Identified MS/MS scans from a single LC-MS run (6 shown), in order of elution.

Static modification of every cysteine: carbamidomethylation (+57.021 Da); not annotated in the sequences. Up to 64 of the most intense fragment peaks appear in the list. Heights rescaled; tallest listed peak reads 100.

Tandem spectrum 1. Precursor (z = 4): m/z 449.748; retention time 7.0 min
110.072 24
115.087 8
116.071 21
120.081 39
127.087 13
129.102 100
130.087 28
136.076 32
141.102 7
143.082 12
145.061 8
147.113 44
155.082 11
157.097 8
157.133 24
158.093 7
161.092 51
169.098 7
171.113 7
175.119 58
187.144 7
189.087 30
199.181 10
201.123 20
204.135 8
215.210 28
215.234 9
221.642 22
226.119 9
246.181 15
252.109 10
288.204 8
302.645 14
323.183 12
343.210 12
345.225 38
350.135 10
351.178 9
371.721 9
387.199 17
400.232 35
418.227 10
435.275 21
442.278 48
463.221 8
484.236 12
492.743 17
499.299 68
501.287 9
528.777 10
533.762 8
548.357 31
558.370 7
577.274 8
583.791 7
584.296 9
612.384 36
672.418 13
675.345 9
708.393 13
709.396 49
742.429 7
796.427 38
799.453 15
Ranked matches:
* TREPKEENVTLGPAVR | 90%
Elemental formula: C76H130N24O26
Measured neutral mass: 1794.963 Da
Assignments:
110.072 24 n/a
115.087 8 n/a
116.071 21 n/a
120.081 39 n/a
127.087 13 n/a
129.102 100 n/a
130.087 28 n/a
136.076 32 n/a
141.102 7 n/a
143.082 12 n/a
145.061 8 n/a
147.113 44 n/a
155.082 11 n/a
157.097 8 n/a
157.133 24 n/a
158.093 7 y1-NH3
161.092 51 n/a
169.098 7 n/a
171.113 7 n/a
175.119 58 y1
187.144 7 n/a
189.087 30 n/a
199.181 10 n/a
201.123 20 n/a
204.135 8 n/a
215.210 28 n/a
215.234 9 n/a
221.642 22 y4^2
226.119 9 int GPA
246.181 15 n/a
252.109 10 n/a
288.204 8 n/a
302.645 14 n/a
323.183 12 n/a
343.210 12 n/a
345.225 38 y3
350.135 10 n/a
351.178 9 n/a
371.721 9 n/a
387.199 17 b3
400.232 35 n/a
418.227 10 n/a
435.275 21 n/a
442.278 48 y4
463.221 8 n/a
484.236 12 n/a
492.743 17 b8^2
499.299 68 y5
501.287 9 n/a
528.777 10 n/a
533.762 8 b9-NH3^2
548.357 31 n/a
558.370 7 n/a
577.274 8 n/a
583.791 7 b10-H2O^2
584.296 9 b10-H2O^2 isotope
612.384 36 y6
672.418 13 n/a
675.345 9 n/a
708.393 13 n/a
709.396 49 n/a
742.429 7 n/a
796.427 38 n/a
799.453 15 n/a

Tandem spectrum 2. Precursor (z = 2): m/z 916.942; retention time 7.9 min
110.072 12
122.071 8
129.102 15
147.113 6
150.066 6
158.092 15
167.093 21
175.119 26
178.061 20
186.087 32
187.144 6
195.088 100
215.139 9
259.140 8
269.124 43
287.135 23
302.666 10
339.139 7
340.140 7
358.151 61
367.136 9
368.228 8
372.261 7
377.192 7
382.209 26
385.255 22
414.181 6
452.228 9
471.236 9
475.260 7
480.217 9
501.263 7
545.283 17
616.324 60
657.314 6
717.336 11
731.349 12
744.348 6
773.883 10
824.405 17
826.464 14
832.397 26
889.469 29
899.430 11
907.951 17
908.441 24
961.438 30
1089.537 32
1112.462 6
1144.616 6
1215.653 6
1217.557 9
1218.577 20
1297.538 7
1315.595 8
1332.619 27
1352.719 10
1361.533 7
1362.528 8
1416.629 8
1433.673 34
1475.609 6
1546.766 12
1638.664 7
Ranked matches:
* NATLTNEKETDACPIR | 99%
Elemental formula: C74H125N23O29S
Measured neutral mass: 1831.869 Da
Assignments:
110.072 12 n/a
122.071 8 n/a
129.102 15 n/a
147.113 6 n/a
150.066 6 n/a
158.092 15 a2
167.093 21 n/a
175.119 26 y1
178.061 20 n/a
186.087 32 b2
187.144 6 int TL-CO
195.088 100 n/a
215.139 9 int TL
259.140 8 a3
269.124 43 b3-H2O
287.135 23 b3
302.666 10 n/a
339.139 7 n/a
340.140 7 n/a
358.151 61 n/a
367.136 9 n/a
368.228 8 y3-NH3
372.261 7 n/a
377.192 7 n/a
382.209 26 b4-H2O
385.255 22 y3
414.181 6 n/a
452.228 9 n/a
471.236 9 n/a
475.260 7 n/a
480.217 9 n/a
501.263 7 b5
545.283 17 y4
616.324 60 y5
657.314 6 n/a
717.336 11 y12^2
731.349 12 y6
744.348 6 b7
773.883 10 y13^2
824.405 17 y14^2
826.464 14 n/a
832.397 26 y7
889.469 29 n/a
899.430 11 n/a
907.951 17 n/a
908.441 24 precursor-NH3^2
961.438 30 y8
1089.537 32 y9
1112.462 6 n/a
1144.616 6 n/a
1215.653 6 n/a
1217.557 9 b11
1218.577 20 y10
1297.538 7 n/a
1315.595 8 y11-NH3
1332.619 27 y11
1352.719 10 n/a
1361.533 7 n/a
1362.528 8 n/a
1416.629 8 y12-NH3
1433.673 34 y12
1475.609 6 n/a
1546.766 12 y13
1638.664 7 n/a

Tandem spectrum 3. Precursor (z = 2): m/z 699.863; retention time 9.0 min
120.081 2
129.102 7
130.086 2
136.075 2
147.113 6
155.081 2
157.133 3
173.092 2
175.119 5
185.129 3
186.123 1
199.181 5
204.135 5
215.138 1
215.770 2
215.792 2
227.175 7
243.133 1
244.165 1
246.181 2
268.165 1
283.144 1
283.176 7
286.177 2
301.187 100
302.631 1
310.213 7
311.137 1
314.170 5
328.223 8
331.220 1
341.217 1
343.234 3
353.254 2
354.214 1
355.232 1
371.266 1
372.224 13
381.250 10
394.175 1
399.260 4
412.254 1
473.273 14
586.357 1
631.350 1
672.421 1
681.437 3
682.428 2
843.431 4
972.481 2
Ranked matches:
* ALEIEPDNRDVK | 90%
Elemental formula: C59H99N17O22
Taxon: Brachypodium distachyon
Measured neutral mass: 1397.711 Da
Assignments:
120.081 2 n/a
129.102 7 y1-H2O
130.086 2 y1-NH3
136.075 2 n/a
147.113 6 y1
155.081 2 n/a
157.133 3 a2
173.092 2 n/a
175.119 5 n/a
185.129 3 b2
186.123 1 n/a
199.181 5 n/a
204.135 5 n/a
215.138 1 n/a
215.770 2 n/a
215.792 2 n/a
227.175 7 n/a
243.133 1 n/a
244.165 1 n/a
246.181 2 y2
268.165 1 n/a
283.144 1 n/a
283.176 7 n/a
286.177 2 a3
301.187 100 n/a
302.631 1 n/a
310.213 7 n/a
311.137 1 n/a
314.170 5 b3
328.223 8 n/a
331.220 1 n/a
341.217 1 n/a
343.234 3 n/a
353.254 2 n/a
354.214 1 n/a
355.232 1 n/a
371.266 1 n/a
372.224 13 n/a
381.250 10 n/a
394.175 1 n/a
399.260 4 n/a
412.254 1 n/a
473.273 14 n/a
586.357 1 n/a
631.350 1 y5
672.421 1 n/a
681.437 3 n/a
682.428 2 n/a
843.431 4 y7
972.481 2 y8

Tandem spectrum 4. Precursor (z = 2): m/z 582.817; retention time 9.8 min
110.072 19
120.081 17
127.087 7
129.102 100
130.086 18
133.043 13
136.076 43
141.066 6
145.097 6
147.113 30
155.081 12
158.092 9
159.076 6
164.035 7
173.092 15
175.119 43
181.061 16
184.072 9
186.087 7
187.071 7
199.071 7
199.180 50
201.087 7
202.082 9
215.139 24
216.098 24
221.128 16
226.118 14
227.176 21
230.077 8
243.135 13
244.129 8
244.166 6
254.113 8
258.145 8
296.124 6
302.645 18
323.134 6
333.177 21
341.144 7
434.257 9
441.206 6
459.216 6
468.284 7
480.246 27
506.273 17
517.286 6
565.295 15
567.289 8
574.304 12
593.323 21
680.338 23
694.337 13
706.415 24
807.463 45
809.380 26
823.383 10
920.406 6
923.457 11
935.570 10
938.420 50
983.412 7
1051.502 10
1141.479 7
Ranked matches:
* NDKTLLFGEK | 99%
Elemental formula: C52H85N13O17
Taxon: Brachypodium distachyon
Measured neutral mass: 1163.619 Da
Assignments:
110.072 19 n/a
120.081 17 Imm-F
127.087 7 n/a
129.102 100 y1-H2O
130.086 18 y1-NH3
133.043 13 n/a
136.076 43 n/a
141.066 6 n/a
145.097 6 n/a
147.113 30 y1
155.081 12 n/a
158.092 9 n/a
159.076 6 n/a
164.035 7 n/a
173.092 15 n/a
175.119 43 n/a
181.061 16 n/a
184.072 9 n/a
186.087 7 n/a
187.071 7 n/a
199.071 7 n/a
199.180 50 n/a
201.087 7 n/a
202.082 9 a2
215.139 24 n/a
216.098 24 n/a
221.128 16 n/a
226.118 14 n/a
227.176 21 n/a
230.077 8 b2
243.135 13 n/a
244.129 8 n/a
244.166 6 n/a
254.113 8 n/a
258.145 8 y2-H2O
296.124 6 n/a
302.645 18 n/a
323.134 6 n/a
333.177 21 y3
341.144 7 b3-NH3
434.257 9 n/a
441.206 6 b4-H2O
459.216 6 b4
468.284 7 y8^2
480.246 27 y4
506.273 17 n/a
517.286 6 y9-NH3^2
565.295 15 n/a
567.289 8 n/a
574.304 12 precursor-NH3^2
593.323 21 y5
680.338 23 n/a
694.337 13 n/a
706.415 24 y6
807.463 45 y7
809.380 26 n/a
823.383 10 n/a
920.406 6 n/a
923.457 11 n/a
935.570 10 n/a
938.420 50 n/a
983.412 7 n/a
1051.502 10 n/a
1141.479 7 n/a

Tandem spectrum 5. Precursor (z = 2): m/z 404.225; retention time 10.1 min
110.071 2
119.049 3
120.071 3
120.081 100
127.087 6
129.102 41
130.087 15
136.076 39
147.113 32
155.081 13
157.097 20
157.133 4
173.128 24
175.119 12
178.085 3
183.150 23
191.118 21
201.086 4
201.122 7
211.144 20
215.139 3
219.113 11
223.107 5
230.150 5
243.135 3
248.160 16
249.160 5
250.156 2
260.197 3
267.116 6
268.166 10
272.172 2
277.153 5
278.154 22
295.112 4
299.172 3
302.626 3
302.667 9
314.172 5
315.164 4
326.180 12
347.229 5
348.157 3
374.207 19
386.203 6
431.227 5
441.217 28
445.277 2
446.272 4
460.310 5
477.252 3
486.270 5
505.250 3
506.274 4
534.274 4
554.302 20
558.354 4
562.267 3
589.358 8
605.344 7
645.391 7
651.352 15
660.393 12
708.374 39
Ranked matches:
* VGPLYMK | 99%
Elemental formula: C38H62N8O9S
Taxon: Brachypodium distachyon
Measured neutral mass: 806.435 Da
Assignments:
110.071 2 n/a
119.049 3 n/a
120.071 3 n/a
120.081 100 n/a
127.087 6 n/a
129.102 41 a2
130.087 15 y1-NH3
136.076 39 Imm-Y
147.113 32 y1
155.081 13 n/a
157.097 20 b2
157.133 4 n/a
173.128 24 n/a
175.119 12 n/a
178.085 3 n/a
183.150 23 n/a
191.118 21 n/a
201.086 4 n/a
201.122 7 n/a
211.144 20 n/a
215.139 3 n/a
219.113 11 n/a
223.107 5 n/a
230.150 5 n/a
243.135 3 n/a
248.160 16 n/a
249.160 5 n/a
250.156 2 n/a
260.197 3 n/a
267.116 6 n/a
268.166 10 int GPL
272.172 2 n/a
277.153 5 n/a
278.154 22 y2
295.112 4 n/a
299.172 3 n/a
302.626 3 n/a
302.667 9 n/a
314.172 5 n/a
315.164 4 n/a
326.180 12 y5^2
347.229 5 n/a
348.157 3 n/a
374.207 19 int PLY
386.203 6 n/a
431.227 5 int GPLY
441.217 28 y3
445.277 2 n/a
446.272 4 n/a
460.310 5 n/a
477.252 3 n/a
486.270 5 n/a
505.250 3 int PLYM
506.274 4 n/a
534.274 4 n/a
554.302 20 y4
558.354 4 n/a
562.267 3 n/a
589.358 8 n/a
605.344 7 n/a
645.391 7 n/a
651.352 15 y5
660.393 12 n/a
708.374 39 y6
Further peaks fit a co-eluting peptide: FAELVTK/2 at m/z 404.23, with 219.11: b2, 248.16: y2, 347.23: y3, 348.16: b3, 460.31: y4, 589.36: y5, 660.39: y6

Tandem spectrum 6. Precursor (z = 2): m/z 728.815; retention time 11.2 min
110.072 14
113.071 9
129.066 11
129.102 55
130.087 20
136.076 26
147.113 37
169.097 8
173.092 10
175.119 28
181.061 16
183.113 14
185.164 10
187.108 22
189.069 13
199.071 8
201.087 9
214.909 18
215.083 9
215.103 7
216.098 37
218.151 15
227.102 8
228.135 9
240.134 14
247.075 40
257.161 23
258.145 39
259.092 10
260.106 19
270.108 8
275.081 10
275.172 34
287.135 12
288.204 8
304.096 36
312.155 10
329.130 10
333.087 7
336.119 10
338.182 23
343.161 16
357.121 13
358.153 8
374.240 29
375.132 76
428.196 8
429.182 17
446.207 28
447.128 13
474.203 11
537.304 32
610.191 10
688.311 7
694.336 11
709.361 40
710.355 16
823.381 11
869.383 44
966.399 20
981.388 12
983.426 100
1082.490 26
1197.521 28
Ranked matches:
* AGMDVNCGDYVQK | 99%
Elemental formula: C59H93N17O22S2
Taxon: Brachypodium distachyon
Measured neutral mass: 1455.615 Da
Assignments:
110.072 14 n/a
113.071 9 n/a
129.066 11 b2
129.102 55 y1-H2O
130.087 20 y1-NH3
136.076 26 Imm-Y
147.113 37 y1
169.097 8 n/a
173.092 10 n/a
175.119 28 n/a
181.061 16 n/a
183.113 14 n/a
185.164 10 n/a
187.108 22 int DV-CO
189.069 13 int GM
199.071 8 n/a
201.087 9 n/a
214.909 18 n/a
215.083 9 n/a
215.103 7 int DV
216.098 37 n/a
218.151 15 n/a
227.102 8 n/a
228.135 9 int VQ
240.134 14 n/a
247.075 40 int MD
257.161 23 y2-H2O
258.145 39 y2-NH3
259.092 10 n/a
260.106 19 b3
270.108 8 n/a
275.081 10 int NC
275.172 34 y2
287.135 12 n/a
288.204 8 n/a
304.096 36 int GMD
312.155 10 n/a
329.130 10 n/a
333.087 7 int CGD
336.119 10 int GDY
338.182 23 n/a
343.161 16 n/a
357.121 13 b4-H2O
358.153 8 n/a
374.240 29 y3
375.132 76 b4
428.196 8 n/a
429.182 17 n/a
446.207 28 a5
447.128 13 int NCGD
474.203 11 b5
537.304 32 y4
610.191 10 n/a
688.311 7 n/a
694.336 11 n/a
709.361 40 n/a
710.355 16 n/a
823.381 11 n/a
869.383 44 y7
966.399 20 y8-NH3
981.388 12 n/a
983.426 100 y8
1082.490 26 y9
1197.521 28 y10

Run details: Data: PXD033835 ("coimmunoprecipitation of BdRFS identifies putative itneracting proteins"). Species of origin: Brachypodium distachyon. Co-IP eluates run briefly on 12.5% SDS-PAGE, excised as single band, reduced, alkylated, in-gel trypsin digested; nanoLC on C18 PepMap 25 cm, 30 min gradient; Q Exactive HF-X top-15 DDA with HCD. Experimental condition: material: leaf; health: healthy; extract: co-immunoprecipitation eluate, in-gel trypsin digest. Digestion protease: trypsin. These are HCD spectra.